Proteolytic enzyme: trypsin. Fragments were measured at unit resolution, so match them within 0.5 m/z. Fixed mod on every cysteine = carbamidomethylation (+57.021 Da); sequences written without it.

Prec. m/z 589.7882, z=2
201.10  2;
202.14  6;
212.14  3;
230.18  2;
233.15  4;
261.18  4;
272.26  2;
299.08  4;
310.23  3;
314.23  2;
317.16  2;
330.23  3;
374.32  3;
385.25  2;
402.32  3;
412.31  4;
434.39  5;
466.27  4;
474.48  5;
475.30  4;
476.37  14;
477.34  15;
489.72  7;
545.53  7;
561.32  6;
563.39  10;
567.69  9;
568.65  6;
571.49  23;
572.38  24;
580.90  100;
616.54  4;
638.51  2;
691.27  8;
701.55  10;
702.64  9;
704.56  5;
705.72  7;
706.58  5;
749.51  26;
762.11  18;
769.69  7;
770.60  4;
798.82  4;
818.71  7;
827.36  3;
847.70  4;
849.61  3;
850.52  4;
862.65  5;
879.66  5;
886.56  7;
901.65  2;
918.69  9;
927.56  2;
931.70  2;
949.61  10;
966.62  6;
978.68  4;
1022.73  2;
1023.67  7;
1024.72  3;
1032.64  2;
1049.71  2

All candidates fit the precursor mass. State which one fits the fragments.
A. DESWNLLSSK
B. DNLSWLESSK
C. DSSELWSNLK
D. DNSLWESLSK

D; DNSLWESLSK.

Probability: 0.99
Annotation: 434.39 y4, 563.39 y5, 749.51 y6, 862.65 y7, 949.61 y8, 230.18 b2, 317.16 b3, 616.54 b5, 1032.64 b9, 330.23 y3-NH3, 931.70 y8-H2O, 212.14 b2-H2O, 299.08 b3-H2O, 412.31 b4-H2O, 927.56 b8-H2O, 202.14 a2, 402.32 a4, 580.90 p-H2O²⁺